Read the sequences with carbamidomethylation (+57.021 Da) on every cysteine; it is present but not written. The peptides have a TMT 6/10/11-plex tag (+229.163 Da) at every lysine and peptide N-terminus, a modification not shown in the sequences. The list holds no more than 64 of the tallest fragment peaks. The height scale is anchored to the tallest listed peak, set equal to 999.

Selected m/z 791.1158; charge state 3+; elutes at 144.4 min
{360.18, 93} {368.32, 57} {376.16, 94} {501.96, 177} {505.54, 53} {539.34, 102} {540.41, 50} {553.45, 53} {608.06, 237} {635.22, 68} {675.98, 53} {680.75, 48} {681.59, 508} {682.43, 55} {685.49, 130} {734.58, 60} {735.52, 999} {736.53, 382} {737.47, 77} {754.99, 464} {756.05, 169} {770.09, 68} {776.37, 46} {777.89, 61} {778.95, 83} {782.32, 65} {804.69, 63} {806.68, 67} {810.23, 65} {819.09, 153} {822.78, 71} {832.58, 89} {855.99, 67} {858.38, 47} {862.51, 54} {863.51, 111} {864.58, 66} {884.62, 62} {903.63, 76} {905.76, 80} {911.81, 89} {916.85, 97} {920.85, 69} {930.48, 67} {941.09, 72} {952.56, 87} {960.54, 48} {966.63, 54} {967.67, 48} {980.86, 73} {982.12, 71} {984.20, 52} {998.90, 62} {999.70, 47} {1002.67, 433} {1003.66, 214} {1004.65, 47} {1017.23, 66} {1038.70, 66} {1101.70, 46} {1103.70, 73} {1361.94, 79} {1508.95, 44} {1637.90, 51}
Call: IQTIFAVTEEFQPVYK
Assignment confidence: very strong
Molecular formula: C107[13C]8H177N21[15N]2O30
Mass error: +0.6 ppm
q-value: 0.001
Organism: Homo sapiens
Cleavage: one end was not made by the enzyme
Peak identities: {"376.16": "y1 +K", "539.34": "y2 +Y", "735.52": "y4 +PV", "368.32": "y4 2+", "863.51": "y5 +Q", "832.58": "b5", "903.63": "b6 +A", "1002.67": "b7 +V", "501.96": "b7 2+", "1103.70": "b8 +T", "1361.94": "b10 +EE", "681.59": "b10 2+", "1508.95": "b11 +F", "754.99": "b11 2+", "819.09": "b12 2+ +Q", "916.85": "b14 2+ +PV", "608.06": "b9-H2O 2+", "685.49": "b4 or y9 2+", "540.41": "y2 13C", "736.53": "y4 13C", "864.58": "y5 13C", "1003.66": "b7 13C"}

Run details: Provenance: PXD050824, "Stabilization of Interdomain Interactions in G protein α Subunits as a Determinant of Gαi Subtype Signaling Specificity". Organism of origin: Homo sapiens. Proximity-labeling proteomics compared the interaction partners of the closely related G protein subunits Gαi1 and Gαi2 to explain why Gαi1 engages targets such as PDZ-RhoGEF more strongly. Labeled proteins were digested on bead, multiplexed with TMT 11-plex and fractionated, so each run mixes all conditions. Digestion of the proteins employed trypsin. These are CID spectra acquired on Orbitrap Fusion. Fragment m/z values are accurate only to about 0.5.